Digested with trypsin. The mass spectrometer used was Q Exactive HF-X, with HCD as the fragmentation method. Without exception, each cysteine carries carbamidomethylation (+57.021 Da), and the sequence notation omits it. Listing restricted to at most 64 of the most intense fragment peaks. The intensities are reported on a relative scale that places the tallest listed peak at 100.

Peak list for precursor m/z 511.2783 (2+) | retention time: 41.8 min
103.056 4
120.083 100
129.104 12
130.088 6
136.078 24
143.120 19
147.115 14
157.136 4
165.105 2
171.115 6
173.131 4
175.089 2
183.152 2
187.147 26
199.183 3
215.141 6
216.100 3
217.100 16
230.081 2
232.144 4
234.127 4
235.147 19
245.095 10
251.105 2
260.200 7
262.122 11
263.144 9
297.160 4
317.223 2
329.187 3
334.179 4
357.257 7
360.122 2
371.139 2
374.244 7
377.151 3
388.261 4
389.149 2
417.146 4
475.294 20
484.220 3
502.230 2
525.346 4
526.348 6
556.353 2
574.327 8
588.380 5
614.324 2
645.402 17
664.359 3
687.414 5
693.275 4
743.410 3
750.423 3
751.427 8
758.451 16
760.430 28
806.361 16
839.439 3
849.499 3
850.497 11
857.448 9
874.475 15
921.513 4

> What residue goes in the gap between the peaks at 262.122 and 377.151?
The gap comes to 115.029. The residue that fits is asparagine (N) with deamidation, residue mass 115.027.

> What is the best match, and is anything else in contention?
FNN(deam)GLTNLK
Estimated confidence: confident, 99%

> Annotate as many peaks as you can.
147.115 [y1], 260.200 [y2], 374.244 [y3], 475.294 [y4], 588.380 [y5], 645.402 [y6], 760.430 [y7], 874.475 [y8], 262.122 [b2], 377.151 [b3], 129.104 [y1-18], 130.088 [y1-17], 743.410 [y7-17], 857.448 [y8-17], 245.095 [b2-17], 360.122 [b3-17], 417.146 [b4-17], 234.127 [a2], 143.120 [internal-GL-28], 171.115 [internal-GL], 187.147 [internal-LT-28], 215.141 [internal-LT], 216.100 [internal-TN], 230.081 [internal-NN(deam)], 329.187 [internal-LTN], 120.083 [F immonium]

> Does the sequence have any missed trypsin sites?
Missed cleavages: none.